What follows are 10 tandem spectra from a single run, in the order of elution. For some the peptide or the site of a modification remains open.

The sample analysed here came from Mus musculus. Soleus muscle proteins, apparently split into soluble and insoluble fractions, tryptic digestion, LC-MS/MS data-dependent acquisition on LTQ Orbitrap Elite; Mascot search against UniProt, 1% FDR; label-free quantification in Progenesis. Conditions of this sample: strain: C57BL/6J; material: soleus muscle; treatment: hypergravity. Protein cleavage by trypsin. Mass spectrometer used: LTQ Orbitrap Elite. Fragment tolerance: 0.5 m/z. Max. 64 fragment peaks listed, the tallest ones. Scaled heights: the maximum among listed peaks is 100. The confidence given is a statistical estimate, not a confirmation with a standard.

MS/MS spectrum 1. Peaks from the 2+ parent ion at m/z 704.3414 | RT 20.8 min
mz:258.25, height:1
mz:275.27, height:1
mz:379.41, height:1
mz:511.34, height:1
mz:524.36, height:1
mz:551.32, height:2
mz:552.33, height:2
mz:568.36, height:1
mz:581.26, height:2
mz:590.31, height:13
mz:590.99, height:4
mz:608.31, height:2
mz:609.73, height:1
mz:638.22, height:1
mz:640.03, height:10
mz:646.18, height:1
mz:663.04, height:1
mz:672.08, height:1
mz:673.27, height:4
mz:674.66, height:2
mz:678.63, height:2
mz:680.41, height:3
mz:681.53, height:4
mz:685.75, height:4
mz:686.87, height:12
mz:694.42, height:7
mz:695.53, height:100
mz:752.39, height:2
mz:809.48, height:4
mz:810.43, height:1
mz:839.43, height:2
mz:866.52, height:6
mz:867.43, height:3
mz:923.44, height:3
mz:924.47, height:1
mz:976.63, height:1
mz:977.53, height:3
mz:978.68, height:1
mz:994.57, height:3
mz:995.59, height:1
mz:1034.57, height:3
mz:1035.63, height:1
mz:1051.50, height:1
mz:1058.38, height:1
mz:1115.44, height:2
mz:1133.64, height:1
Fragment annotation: no ion series assigned
Call: no reliable match
Precursor neutral mass: 1406.668 Da

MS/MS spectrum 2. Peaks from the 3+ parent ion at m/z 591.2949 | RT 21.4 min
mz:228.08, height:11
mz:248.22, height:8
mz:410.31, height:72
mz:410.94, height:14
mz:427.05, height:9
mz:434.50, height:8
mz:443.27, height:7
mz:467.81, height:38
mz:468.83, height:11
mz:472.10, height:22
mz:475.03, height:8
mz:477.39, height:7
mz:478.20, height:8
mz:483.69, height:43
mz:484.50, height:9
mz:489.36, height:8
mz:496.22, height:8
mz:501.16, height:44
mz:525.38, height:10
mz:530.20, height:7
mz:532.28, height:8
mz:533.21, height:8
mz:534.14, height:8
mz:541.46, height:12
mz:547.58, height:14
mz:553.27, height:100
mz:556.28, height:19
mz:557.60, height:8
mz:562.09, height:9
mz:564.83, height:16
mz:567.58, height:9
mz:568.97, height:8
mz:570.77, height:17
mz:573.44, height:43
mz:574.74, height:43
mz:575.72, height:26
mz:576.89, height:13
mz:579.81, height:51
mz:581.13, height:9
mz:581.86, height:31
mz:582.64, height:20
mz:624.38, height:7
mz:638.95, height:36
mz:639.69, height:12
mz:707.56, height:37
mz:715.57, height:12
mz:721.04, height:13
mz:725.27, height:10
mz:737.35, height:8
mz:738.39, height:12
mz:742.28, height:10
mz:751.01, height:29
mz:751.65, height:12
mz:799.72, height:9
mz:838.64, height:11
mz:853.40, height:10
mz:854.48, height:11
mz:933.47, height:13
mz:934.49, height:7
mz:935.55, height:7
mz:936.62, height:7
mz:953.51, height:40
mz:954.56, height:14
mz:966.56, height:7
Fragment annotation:
410.31: y8++
467.81: y9++ +D
525.38: y10++ +D
574.74: y11++ +V
638.95: y12++ +K
707.56: y13++ +H
472.10: y13+++
751.01: y14++ +S
553.27: y16+++ +GV
496.22: b5
624.38: b6 +K
953.51: b9 +VDD
477.39: b9++
799.72: b16++
478.20: b5-H2O
501.16: y4 or y14+++
954.56: b9 M+1
Call: N[+0.9840]GVSHKVDDSSGSIGRR (strong, 95%)
Formula: C70H118N26O28
Monoisotopic mass: 1770.8609 Da
Mass error: +1.1 ppm
Share of listed intensity explained: 45%
Backbone bonds with an ion: 9 of 16
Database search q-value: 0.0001
Precursor neutral mass: 1770.863 Da
Stretches of unproven order: G2-V3, S10-R16

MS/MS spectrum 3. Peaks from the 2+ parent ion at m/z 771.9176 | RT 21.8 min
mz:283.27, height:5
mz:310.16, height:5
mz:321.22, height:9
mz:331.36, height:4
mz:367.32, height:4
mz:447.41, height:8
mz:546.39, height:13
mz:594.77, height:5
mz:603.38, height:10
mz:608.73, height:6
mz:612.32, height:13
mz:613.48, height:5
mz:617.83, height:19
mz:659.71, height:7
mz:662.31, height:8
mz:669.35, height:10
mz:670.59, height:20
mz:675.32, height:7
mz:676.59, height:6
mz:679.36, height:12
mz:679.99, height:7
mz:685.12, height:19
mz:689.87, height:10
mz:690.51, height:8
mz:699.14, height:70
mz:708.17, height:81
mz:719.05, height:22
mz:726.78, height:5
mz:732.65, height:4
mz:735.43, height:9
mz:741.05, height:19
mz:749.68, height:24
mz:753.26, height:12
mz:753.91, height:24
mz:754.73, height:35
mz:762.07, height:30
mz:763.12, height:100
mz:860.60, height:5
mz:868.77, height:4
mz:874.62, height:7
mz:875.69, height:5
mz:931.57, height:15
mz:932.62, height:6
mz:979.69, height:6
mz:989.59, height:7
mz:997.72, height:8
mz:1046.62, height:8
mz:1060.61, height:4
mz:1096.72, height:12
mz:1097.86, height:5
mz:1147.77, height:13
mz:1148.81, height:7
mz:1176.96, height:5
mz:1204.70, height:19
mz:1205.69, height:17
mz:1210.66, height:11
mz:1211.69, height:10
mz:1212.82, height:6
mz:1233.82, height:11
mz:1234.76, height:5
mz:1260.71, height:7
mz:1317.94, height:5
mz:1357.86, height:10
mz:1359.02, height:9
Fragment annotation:
310.16: y2 +YK
447.41: y3 +H
546.39: y4 +V
675.32: y5 +E
860.60: y6 +K[+57.0215]
931.57: y7 +A
1046.62: y8 +D
1204.70: y10 +SA
708.17: y12++ +PI
612.32: b6
997.72: b9 +AK[+57.0215]E
1096.72: b10 +V
1233.82: b11 +H
321.22: b3-H2O
979.69: b9-H2O
699.14: b12++ or y12-H2O++
763.12: p-H2O++
613.48: b6 M+1
932.62: y7 M+1
1097.86: b10 M+1
1205.69: y10 M+1
1234.76: b11 M+1
Call: KPISADAK[+57.0215]EVHYK (moderate, 65%); else KPISADAKE[+57.0215]VHYK (very weak, 5%)
The site of the modification is ambiguous.
Precursor neutral mass: 1541.821 Da

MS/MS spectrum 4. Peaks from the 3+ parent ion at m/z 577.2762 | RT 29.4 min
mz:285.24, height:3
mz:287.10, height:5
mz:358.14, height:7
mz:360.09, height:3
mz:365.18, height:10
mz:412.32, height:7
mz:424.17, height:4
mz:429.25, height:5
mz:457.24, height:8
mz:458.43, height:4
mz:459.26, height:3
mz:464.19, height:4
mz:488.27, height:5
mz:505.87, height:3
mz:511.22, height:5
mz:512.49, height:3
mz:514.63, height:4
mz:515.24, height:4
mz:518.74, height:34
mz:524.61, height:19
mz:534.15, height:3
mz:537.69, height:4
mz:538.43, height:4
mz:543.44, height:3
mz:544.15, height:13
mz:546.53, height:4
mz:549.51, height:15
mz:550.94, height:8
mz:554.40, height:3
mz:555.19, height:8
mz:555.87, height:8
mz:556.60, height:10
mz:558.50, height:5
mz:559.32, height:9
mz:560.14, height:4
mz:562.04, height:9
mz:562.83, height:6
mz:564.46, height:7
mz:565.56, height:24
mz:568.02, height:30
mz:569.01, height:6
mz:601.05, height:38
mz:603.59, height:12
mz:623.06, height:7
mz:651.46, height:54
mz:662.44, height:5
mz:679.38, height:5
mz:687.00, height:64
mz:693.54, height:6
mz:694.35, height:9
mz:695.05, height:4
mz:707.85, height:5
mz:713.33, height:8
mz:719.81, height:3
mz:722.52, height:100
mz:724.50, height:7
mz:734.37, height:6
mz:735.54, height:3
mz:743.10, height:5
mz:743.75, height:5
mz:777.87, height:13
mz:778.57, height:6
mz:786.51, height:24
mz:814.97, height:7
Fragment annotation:
549.51: y9++
651.46: y11++ +GF
687.00: y12++ +A
722.52: y13++ +A
786.51: y14++ +Q
524.61: y14+++
287.10: b3 +TGQ
358.14: b4 +A
713.33: y13-H2O++
Call: TGQAAGFSYTDANK[+57.0215]NK (weak, 55%); else TGQAAGFSYTD[+57.0215]ANKNK (very weak, 15%)
The site of the modification is ambiguous.
Precursor neutral mass: 1728.807 Da

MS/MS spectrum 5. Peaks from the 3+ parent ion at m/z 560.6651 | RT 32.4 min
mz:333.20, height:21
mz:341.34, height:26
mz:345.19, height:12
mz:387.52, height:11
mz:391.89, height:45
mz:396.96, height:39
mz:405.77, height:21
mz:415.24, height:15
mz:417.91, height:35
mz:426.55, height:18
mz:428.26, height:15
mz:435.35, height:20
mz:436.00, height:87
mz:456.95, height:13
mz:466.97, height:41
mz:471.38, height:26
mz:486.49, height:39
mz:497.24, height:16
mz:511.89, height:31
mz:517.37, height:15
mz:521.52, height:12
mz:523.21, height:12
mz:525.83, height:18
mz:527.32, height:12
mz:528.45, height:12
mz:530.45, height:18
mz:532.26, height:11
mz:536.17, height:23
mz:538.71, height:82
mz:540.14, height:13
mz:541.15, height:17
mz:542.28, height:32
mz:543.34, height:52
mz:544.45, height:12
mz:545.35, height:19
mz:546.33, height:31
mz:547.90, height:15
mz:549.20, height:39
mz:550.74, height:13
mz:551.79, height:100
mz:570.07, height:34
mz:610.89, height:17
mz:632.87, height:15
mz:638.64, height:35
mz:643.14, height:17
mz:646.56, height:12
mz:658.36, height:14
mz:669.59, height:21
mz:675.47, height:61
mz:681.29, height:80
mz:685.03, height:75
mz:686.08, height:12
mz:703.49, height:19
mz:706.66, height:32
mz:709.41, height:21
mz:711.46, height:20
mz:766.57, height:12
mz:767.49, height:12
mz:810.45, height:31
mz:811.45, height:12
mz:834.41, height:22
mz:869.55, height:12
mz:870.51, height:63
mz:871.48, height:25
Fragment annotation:
658.36: y6
387.52: y7++ +N[+0.9840]
870.51: y8 +P
436.00: y8++
486.49: y9++ +T
497.24: b4
709.41: b6 +IV
810.45: b7 +T
405.77: b7++
511.89: b9++ +PN[+0.9840]
703.49: b13++
811.45: b7 M+1
871.48: y8 M+1
Call: RKPDIVTPN[+0.9840]GLNVKK (strong, 95%)
Formula: C74H130N22O22
Monoisotopic mass: 1678.9730 Da
Mass error: +0.3 ppm
Share of listed intensity explained: 22%
Backbone bonds with an ion: 6 of 14
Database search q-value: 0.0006
Precursor neutral mass: 1678.973 Da
Stretches of unproven order: R1-D4, I5-V6, G10-V13

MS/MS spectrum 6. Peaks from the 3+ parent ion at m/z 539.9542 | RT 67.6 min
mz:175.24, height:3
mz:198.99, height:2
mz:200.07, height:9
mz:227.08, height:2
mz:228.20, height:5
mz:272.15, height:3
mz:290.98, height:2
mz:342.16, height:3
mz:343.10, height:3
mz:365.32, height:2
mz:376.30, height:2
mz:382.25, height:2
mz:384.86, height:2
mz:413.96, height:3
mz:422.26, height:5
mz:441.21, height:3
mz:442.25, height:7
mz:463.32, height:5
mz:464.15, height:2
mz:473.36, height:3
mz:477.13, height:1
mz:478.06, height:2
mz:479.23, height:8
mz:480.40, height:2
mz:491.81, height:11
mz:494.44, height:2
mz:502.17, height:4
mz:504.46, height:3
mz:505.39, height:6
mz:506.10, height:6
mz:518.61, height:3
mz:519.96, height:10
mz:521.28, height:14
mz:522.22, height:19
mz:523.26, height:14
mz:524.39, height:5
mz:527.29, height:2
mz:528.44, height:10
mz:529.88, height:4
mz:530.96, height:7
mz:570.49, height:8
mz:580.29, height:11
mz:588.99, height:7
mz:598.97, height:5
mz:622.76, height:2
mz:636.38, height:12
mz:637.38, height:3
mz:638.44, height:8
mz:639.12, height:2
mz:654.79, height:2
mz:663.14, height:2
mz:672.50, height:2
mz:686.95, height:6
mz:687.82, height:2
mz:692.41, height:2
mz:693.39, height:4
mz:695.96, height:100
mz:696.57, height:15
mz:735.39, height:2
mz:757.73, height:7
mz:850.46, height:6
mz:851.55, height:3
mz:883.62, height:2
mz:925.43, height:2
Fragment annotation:
422.26: y4
636.38: y6 +IT
735.39: y7 +V
850.46: y8 +D
384.86: b7++
442.25: b8++ +D
491.81: b9++ +V
598.97: b11++ +IT
637.38: y6 M+1
851.55: y8 M+1
Call: [+57.0215]-LKGADPEDVITGAFK (very weak, 35%); else LK[+57.0215]GADPEDVITGAFK (very weak, 15%); else LKGAD[+57.0215]PEDVITGAFK (very weak, 10%); else LKGADPE[+57.0215]DVITGAFK (very weak, 5%)
The site of the modification is ambiguous.
Precursor neutral mass: 1616.841 Da

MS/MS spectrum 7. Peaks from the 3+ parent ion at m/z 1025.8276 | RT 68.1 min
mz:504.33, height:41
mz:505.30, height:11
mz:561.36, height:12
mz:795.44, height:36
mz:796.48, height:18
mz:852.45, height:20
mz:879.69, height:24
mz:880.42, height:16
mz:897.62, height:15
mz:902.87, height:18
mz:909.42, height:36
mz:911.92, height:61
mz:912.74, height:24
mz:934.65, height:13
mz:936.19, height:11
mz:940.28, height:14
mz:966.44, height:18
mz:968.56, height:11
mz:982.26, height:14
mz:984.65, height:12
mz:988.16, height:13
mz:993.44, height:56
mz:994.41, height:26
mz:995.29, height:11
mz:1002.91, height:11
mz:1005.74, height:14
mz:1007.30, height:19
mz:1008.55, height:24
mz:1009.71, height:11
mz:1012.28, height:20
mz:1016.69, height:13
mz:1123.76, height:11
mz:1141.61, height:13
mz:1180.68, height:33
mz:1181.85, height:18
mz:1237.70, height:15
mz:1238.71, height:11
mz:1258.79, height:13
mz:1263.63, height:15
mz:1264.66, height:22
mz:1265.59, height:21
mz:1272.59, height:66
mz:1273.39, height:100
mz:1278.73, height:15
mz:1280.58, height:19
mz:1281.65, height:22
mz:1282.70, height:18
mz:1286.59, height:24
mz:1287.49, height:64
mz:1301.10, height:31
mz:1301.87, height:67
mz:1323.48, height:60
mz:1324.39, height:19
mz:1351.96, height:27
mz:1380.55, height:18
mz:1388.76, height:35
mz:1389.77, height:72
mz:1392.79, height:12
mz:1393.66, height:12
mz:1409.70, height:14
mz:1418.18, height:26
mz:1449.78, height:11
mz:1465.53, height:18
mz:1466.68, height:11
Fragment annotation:
504.33: y4
795.44: y7 +PGH
909.42: y8 +N
1281.65: y12
1409.70: y13 +Q
1272.59: y23++
1323.48: y24++ +T
1388.76: y25++ +M
1286.59: b23++
1465.53: b26++ +PFI
1264.66: y12-NH3
1180.68: y11 or y21++
1263.63: y12-H2O or y23-H2O++
505.30: y4 M+1
796.48: y7 M+1
1282.70: y12 M+1
Call: [+57.0215]-NKMTPSGYTLDQC[+57.0215]IQTGVDNPGHPFIK (very weak, 35%); else NK[+57.0215]MTPSGYTLDQC[+57.0215]IQTGVDNPGHPFIK (very weak, 25%); else NKM[+57.0215]TPSGYTLDQC[+57.0215]IQTGVDNPGHPFIK (very weak, 10%)
The site of the modification is ambiguous.
Precursor neutral mass: 3074.461 Da

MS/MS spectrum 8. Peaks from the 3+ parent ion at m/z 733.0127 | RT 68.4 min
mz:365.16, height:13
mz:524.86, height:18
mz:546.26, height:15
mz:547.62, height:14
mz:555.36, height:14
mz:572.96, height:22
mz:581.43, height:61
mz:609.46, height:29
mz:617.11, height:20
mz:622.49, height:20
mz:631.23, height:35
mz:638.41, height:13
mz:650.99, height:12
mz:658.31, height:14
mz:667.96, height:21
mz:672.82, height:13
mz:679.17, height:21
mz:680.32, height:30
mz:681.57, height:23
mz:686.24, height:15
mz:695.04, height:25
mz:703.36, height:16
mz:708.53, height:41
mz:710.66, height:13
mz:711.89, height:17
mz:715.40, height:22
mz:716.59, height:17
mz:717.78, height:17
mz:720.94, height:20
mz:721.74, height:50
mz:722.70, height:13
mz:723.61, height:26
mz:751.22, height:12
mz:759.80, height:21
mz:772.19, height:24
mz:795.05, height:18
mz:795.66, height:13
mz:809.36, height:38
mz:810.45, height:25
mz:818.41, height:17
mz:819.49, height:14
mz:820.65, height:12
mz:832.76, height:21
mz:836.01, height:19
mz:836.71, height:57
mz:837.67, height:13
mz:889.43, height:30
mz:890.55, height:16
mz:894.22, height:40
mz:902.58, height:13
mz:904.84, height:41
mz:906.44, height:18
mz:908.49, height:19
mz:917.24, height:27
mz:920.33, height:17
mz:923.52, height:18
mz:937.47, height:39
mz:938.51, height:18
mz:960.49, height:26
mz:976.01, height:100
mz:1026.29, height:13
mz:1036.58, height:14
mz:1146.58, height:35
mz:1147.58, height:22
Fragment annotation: no ion series assigned
Call: unassigned
Precursor neutral mass: 2196.016 Da

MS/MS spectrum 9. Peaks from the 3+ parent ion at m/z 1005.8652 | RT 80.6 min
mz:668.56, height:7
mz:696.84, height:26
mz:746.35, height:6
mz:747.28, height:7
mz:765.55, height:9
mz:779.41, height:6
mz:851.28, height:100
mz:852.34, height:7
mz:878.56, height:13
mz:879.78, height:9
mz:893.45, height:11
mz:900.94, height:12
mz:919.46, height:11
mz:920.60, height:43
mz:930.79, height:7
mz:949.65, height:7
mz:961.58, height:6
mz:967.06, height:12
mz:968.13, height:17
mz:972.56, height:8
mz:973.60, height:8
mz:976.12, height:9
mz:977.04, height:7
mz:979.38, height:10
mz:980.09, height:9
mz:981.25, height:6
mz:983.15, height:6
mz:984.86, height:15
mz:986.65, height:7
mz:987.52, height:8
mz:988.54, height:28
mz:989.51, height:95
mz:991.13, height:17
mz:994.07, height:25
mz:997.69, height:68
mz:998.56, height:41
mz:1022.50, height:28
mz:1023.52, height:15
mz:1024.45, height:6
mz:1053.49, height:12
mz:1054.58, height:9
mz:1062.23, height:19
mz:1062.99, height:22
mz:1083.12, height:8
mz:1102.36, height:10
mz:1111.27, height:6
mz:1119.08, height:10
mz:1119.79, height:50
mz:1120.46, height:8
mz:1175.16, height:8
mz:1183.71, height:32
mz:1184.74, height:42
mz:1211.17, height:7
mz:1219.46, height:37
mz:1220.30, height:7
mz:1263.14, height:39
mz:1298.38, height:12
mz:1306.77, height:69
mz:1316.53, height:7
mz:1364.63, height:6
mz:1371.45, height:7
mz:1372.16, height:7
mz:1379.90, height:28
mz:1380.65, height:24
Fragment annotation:
878.56: y8
851.28: y15++
900.94: y16++ +V
997.69: y18++ +PP
1062.23: y19++ +E
1119.08: y20++ +N
1183.71: y21++ +E
1219.46: y22++ +A
1263.14: y23++ +S
1379.90: y25++ +FS
920.60: y25+++
779.41: b7
893.45: b8 +N
1022.50: b9 +E
1023.52: b9 M+1
Call: [+57.0215]-SLFSSAENEPPVPLVGNWRPPQPVKGR (moderate, 65%)
Precursor neutral mass: 3014.574 Da

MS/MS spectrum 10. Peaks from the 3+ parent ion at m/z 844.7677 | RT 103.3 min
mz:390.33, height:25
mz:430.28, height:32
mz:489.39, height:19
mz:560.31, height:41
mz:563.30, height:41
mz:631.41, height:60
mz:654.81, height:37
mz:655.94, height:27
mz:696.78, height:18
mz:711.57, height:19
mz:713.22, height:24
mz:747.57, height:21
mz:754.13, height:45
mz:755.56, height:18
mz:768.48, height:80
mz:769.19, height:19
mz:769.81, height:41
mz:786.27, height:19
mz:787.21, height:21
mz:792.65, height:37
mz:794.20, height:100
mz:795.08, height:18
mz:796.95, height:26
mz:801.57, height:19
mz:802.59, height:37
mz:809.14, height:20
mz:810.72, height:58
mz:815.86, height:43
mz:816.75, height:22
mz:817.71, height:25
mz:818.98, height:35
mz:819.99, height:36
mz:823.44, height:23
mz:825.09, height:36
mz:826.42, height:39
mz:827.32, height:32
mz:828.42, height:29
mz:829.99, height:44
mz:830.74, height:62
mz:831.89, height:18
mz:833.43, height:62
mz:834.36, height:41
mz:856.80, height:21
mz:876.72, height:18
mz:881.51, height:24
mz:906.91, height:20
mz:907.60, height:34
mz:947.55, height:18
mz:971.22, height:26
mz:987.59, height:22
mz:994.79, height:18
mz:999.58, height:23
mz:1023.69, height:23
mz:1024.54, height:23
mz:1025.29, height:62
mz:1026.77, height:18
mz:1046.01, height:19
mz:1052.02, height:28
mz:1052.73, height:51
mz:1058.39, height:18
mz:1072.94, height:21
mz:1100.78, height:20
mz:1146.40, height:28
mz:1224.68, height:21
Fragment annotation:
390.33: y4
489.39: y5 +V
560.31: y6 +A
631.41: y7 +A
768.48: y8 +H
881.51: y9 +L
654.81: y13++
794.20: y15++ +YD
906.91: y17++ +LL
999.58: y18++ +K[+57.0215]
796.95: y21+++ +ENF
815.86: y22+++ +G
833.43: b7
1224.68: b10 +LYD
826.42: b14++
1100.78: b20++
834.36: b7 M+1
Call: SGENFK[+57.0215]LLYDLADQLHAAVGASR (weak, 55%); else SGE[+57.0215]NFKLLYDLADQLHAAVGASR (very weak, 5%); else [+57.0215]-SGENFKLLYDLADQLHAAVGASR (very weak, 5%)
The site of the modification is ambiguous.
Precursor neutral mass: 2531.281 Da